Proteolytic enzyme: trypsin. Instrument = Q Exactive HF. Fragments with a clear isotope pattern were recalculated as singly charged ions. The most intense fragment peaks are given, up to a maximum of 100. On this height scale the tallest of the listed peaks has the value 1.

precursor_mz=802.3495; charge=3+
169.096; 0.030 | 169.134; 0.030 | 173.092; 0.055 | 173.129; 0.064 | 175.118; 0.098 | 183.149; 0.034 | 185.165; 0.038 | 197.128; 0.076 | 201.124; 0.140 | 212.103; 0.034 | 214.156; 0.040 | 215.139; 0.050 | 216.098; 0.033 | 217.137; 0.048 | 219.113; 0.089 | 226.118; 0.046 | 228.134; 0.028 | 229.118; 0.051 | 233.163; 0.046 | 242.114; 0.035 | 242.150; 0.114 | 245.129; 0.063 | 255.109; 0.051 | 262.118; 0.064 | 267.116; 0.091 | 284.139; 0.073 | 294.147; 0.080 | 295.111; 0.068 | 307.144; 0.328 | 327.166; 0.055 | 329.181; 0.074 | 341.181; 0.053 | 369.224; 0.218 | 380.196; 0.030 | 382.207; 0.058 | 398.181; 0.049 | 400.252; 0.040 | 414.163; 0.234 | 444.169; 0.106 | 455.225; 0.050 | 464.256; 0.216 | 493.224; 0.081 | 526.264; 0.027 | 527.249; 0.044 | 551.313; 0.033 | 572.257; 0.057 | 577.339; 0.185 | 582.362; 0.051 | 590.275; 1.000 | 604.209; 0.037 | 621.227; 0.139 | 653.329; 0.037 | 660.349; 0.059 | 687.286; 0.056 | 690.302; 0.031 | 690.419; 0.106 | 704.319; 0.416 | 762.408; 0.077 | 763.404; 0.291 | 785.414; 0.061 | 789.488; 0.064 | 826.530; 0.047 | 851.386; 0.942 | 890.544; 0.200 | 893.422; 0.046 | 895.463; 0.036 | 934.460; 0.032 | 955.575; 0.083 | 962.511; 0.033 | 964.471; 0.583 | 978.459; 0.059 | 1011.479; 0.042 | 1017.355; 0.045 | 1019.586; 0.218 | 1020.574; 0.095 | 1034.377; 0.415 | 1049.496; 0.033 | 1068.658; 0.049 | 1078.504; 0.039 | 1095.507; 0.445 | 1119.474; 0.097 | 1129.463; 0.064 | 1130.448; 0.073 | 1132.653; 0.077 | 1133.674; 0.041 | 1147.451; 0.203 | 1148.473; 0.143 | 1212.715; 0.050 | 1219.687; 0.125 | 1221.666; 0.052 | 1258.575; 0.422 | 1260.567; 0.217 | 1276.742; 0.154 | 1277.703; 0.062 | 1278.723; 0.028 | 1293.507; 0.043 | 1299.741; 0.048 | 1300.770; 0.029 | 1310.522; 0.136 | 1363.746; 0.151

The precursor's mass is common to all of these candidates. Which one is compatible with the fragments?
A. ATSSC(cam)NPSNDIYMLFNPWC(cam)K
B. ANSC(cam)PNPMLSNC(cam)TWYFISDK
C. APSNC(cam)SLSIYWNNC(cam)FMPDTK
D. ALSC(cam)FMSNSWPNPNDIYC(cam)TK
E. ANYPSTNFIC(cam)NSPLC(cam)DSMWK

Chosen: A (ATSSC(cam)NPSNDIYMLFNPWC(cam)K).

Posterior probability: 99%
Peak assignments: 307.144 y2 +C(cam)K | 493.224 y3 +W | 590.275 y4 +P | 704.319 y5 +N | 851.386 y6 +F | 964.471 y7 +L | 1095.507 y8 +M | 1258.575 y9 +Y | 173.092 b2 +AT | 621.227 b6 | 1034.377 b10 | 1147.451 b11 +I | 1310.522 b12 +Y | 687.286 y5-NH3 | 242.114 b3-H2O | 604.209 b6-NH3 | 1017.355 b10-NH3 | 1129.463 b11-H2O | 1130.448 b11-NH3 | 1293.507 b12-NH3 | 1119.474 a11 | 201.124 DI-CO internal | 212.103 NP internal | 229.118 DI internal | 262.118 FN internal | 267.116 YM-CO internal | 284.139 PW internal | 295.111 YM internal | 398.181 NPW internal | 414.163 PSND internal | 444.169 PWC(cam) internal | 527.249 PSNDI internal